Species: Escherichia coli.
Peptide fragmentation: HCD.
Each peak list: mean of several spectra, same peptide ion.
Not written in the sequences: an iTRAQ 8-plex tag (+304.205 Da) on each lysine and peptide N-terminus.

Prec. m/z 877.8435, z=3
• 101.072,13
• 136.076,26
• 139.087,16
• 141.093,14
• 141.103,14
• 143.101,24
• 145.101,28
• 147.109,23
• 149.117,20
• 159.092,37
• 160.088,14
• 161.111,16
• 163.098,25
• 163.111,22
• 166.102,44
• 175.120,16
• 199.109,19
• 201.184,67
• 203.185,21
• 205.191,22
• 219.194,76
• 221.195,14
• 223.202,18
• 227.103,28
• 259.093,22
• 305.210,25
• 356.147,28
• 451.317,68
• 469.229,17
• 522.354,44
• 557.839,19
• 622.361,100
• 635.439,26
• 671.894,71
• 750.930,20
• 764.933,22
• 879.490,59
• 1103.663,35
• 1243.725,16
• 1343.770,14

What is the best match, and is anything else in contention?
FKTEEVWPEELLAK (0.99)

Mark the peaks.
159.092 (immonium W), 305.210 (cleaved tag), 356.147 (PEE internal), 451.317 (y1), 469.229 (PEEL internal), 522.354 (y2), 557.839 (b4^2), 622.361 (b5^2), 635.439 (y3), 671.894 (b6^2), 764.933 (b7^2), 1103.663 (y7), 1243.725 (b5)